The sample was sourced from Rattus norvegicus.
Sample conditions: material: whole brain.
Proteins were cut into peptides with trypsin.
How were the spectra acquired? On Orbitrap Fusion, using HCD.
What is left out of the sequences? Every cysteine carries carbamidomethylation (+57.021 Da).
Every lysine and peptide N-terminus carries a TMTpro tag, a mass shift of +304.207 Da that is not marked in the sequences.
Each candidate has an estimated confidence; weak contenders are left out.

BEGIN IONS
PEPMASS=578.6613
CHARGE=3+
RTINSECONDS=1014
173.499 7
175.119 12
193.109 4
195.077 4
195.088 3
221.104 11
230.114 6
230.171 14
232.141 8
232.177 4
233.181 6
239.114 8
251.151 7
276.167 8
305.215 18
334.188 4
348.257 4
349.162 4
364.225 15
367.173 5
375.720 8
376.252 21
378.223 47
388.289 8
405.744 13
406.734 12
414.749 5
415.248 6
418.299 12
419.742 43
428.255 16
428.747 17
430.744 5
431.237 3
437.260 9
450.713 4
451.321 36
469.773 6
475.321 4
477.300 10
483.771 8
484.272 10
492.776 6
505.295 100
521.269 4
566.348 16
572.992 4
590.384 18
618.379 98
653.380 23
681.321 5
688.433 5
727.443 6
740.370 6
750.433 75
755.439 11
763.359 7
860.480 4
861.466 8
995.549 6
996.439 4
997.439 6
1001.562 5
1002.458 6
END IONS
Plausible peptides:
* AEIHTQPSDK | 99%
Modified residues: only the fixed ones
Error: +0.9 ppm
Bonds covered: 9 of 9
Source protein: Integrin subunit alpha 6 (Itga6, G3V667)
Protein positions: 1096-1105
Protein's organism: Rattus norvegicus
Order not shown by the fragments: none
Fragment matches: 505.295 = b2, 618.379 = b3, 750.433 = y4, 378.223 = b4^2, 419.742 = b5-H2O^2, 451.321 = y1, 653.380 = y3, 376.252 = b1, 590.384 = a3, 305.215 = whole tag, 428.747 = b5^2, 566.348 = y2, 755.439 = b4, 221.104 = internal-HT-H2O, 477.300 = a2, 484.272 = b6-H2O^2 iso1, 483.771 = b6-H2O^2, 375.720 = y4^2, 861.466 = y5-NH3, 239.114 = internal-HT, 251.151 = internal-IH, 727.443 = a4, 492.776 = b6^2, 230.114 = internal-TQ, 430.744 = y5-H2O^2, 367.173 = internal-HTQ, 348.257 = a1, 860.480 = y5-H2O, 572.992 = precursor-NH3^3, 349.162 = internal-HTQ-H2O, 431.237 = y5-NH3^2